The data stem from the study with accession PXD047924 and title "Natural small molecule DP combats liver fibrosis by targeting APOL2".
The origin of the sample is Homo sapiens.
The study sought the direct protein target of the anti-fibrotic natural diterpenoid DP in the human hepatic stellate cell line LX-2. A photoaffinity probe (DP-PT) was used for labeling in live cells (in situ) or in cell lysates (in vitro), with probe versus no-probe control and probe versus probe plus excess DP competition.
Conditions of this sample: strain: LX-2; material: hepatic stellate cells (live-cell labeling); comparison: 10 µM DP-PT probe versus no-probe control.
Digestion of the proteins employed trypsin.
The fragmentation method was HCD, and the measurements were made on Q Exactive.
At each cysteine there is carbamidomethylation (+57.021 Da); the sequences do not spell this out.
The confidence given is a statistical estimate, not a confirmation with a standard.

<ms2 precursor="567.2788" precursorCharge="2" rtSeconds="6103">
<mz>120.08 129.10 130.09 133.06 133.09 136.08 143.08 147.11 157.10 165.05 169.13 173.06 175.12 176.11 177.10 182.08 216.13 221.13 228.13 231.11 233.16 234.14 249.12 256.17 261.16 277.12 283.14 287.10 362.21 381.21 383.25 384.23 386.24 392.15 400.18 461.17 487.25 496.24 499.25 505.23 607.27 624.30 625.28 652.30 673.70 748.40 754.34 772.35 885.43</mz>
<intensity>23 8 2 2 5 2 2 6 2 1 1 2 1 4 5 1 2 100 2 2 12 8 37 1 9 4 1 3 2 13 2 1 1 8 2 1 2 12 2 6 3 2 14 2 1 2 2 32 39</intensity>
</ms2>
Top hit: TFLFEDFSK
Est. probability: 0.99
Modifications: none
Theoretical neutral mass: 1132.5441 Da
Precursor error: -0.9 ppm
Explained intensity: 86%
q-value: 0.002
Protein: Sigma intracellular receptor 2 (TMEM97, Q5BJF2)
Residues: 117-125
Species: Homo sapiens
Precursor neutral mass: 1132.543 Da
Order not fixed by the main ion series: T1-F2
Fragment annotation:
ion	m/z
y1+	147.11
y2+	234.14
y3+	381.21
y4+	496.24
y5+	625.28
y6+	772.35
y7+	885.43
b2+	249.12
b3+	362.21
y1-H2O+	129.10
y1-NH3+	130.09
y2-H2O+	216.13
y5-H2O+	607.27
y6-H2O+	754.34
b2-H2O+	231.11
a2+	221.13
internal FL-CO	233.16
internal FL	261.16
internal FE	277.12
internal FED	392.15
internal LFED	505.23
immonium F	120.08